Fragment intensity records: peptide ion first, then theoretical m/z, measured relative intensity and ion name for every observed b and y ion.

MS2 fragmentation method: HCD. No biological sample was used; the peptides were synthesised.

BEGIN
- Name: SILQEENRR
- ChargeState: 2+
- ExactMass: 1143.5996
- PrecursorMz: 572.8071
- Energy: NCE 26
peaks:
* 175.119 | 600 <y1+>
* 201.123 | 1000 <b2+>
* 287.656 | 70 <y4++>
* 314.207 | 350 <b3+>
* 416.207 | 160 <y6++>
* 442.266 | 170 <b4+>
* 445.263 | 810 <y3+>
* 472.749 | 930 <y7++>
* 529.291 | 80 <y8++>
* 571.309 | 270 <b5+>
* 574.306 | 420 <y4+>
* 700.351 | 210 <b6+>
* 703.348 | 160 <y5+>
* 814.394 | 880 <b7+>
* 831.407 | 180 <y6+>
* 944.491 | 80 <y7+>
* 970.495 | 390 <b8+>
END

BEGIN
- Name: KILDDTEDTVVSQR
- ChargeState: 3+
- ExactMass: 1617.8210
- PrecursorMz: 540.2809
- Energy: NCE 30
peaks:
* 175.119 | 40 <y1+>
* 242.186 | 20 <b2+>
* 245.143 | 50 <y4++>
* 294.677 | 20 <y5++>
* 303.178 | 40 <y2+>
* 355.270 | 40 <b3+>
* 390.210 | 410 <y3+>
* 465.724 | 20 <b8++>
* 470.297 | 30 <b4+>
* 489.278 | 1000 <y4+>
* 516.248 | 80 <b9++>
* 585.324 | 40 <b5+>
* 588.346 | 190 <y5+>
* 686.372 | 60 <b6+>
* 689.394 | 70 <y6+>
* 804.421 | 80 <y7+>
* 815.415 | 70 <b7+>
* 930.441 | 100 <b8+>
* 1031.489 | 130 <b9+>
* 1130.558 | 50 <b10+>
END

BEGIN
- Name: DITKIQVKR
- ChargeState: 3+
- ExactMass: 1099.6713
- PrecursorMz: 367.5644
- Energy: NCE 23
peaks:
* 175.119 | 20 <y1+>
* 229.118 | 70 <b2+>
* 303.214 | 20 <y2+>
* 322.216 | 20 <y5++>
* 386.264 | 60 <y6++>
* 402.282 | 20 <y3+>
* 436.787 | 1000 <y7++>
* 493.329 | 20 <y8++>
* 530.341 | 40 <y4+>
* 643.425 | 80 <y5+>
END

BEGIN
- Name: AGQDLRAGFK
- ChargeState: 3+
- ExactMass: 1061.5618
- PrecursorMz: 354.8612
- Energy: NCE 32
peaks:
* 129.066 | 650 <b2+>
* 147.113 | 1000 <y1+>
* 289.674 | 110 <y5++>
* 294.181 | 220 <y2+>
* 346.216 | 470 <y6++>
* 351.203 | 160 <y3+>
* 403.730 | 200 <y7++>
* 422.240 | 230 <y4+>
* 578.341 | 290 <y5+>
* 641.337 | 110 <b6+>
* 691.425 | 460 <y6+>
* 806.452 | 910 <y7+>
END

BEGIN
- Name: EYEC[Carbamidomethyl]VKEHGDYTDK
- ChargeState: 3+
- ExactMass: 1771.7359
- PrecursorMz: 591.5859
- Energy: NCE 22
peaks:
* 147.113 | 180 <y1+>
* 262.140 | 30 <y2+>
* 293.113 | 180 <b2+>
* 418.183 | 120 <y7++>
* 422.156 | 40 <b3+>
* 482.704 | 40 <y8++>
* 526.251 | 90 <y4+>
* 538.229 | 100 <b8++>
* 546.751 | 200 <y9++>
* 596.286 | 190 <y10++>
* 624.253 | 70 <b10++>
* 641.278 | 30 <y5+>
* 676.301 | 450 <y11++>
* 698.299 | 190 <y6+>
* 740.822 | 1000 <y12++>
* 756.309 | 30 <b12++>
* 813.822 | 250 <b13++>
* 822.354 | 100 <y13++>
* 835.358 | 40 <y7+>
END